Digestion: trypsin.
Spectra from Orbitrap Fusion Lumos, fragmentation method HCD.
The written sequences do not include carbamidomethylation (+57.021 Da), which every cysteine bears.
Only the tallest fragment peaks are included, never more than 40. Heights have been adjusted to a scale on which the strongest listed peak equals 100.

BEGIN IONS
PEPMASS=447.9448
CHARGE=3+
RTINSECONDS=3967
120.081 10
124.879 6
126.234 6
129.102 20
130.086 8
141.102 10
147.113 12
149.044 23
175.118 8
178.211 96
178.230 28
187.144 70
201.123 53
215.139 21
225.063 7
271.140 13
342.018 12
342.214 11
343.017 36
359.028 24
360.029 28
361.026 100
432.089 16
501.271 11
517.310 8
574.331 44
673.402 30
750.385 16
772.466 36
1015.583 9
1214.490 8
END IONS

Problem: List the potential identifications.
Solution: TLLK(+114.04)VVGQLTR
Match confidence: firm
Competing matches: none in contention

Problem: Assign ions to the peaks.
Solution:
  187.144 a2
  574.331 y5
  772.466 y7
  673.402 y6
  215.139 b2
  175.118 y1
  517.310 y4

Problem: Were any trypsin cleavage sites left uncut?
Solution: Zero.

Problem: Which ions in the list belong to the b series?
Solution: b2.

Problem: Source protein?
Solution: PRKC apoptosis WT1 regulator protein (PAWR, Q96IZ0), residues 330 to 340.

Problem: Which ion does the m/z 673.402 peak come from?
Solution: m/z 673.402 represents y6, namely the last 6 residues (VGQLTR), charge 1+.